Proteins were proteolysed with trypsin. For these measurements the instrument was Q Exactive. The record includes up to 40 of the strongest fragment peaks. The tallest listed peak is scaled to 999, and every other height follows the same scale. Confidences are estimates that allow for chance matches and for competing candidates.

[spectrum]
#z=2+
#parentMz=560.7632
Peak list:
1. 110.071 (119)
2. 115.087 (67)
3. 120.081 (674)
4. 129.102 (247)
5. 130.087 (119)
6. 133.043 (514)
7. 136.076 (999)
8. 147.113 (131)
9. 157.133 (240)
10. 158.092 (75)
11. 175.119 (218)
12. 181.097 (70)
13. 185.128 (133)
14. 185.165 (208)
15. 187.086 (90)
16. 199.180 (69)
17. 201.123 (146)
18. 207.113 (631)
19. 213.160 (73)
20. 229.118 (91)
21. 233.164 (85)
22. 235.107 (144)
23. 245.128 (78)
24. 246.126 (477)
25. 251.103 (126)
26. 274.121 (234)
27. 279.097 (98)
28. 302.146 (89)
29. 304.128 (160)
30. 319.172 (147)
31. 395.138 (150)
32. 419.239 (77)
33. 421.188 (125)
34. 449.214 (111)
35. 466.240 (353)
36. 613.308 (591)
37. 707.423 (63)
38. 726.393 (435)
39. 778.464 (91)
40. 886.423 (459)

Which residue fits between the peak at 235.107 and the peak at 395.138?
A difference of 160.031 is observed; it matches cysteine (C) with carbamidomethylation, residue mass 160.031.

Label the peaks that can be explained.
175.119 -> y1, 319.172 -> y3, 466.240 -> y4, 613.308 -> y5, 726.393 -> y6, 886.423 -> y7, 235.107 -> b2, 395.138 -> b3, 158.092 -> y1-NH3, 302.146 -> y3-NH3, 449.214 -> y4-NH3, 207.113 -> a2, 246.126 -> int(C(+57.02)L-CO), 274.121 -> int(C(+57.02)L), 421.188 -> int(C(+57.02)LF), 120.081 -> imm(F), 133.043 -> imm(C(cam)), 136.076 -> imm(Y)

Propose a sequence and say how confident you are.
AYC(+57.02)LFFGSR (almost certain)

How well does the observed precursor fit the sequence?
The m/z should be 560.7659 in theory, so the error is -4.7 ppm.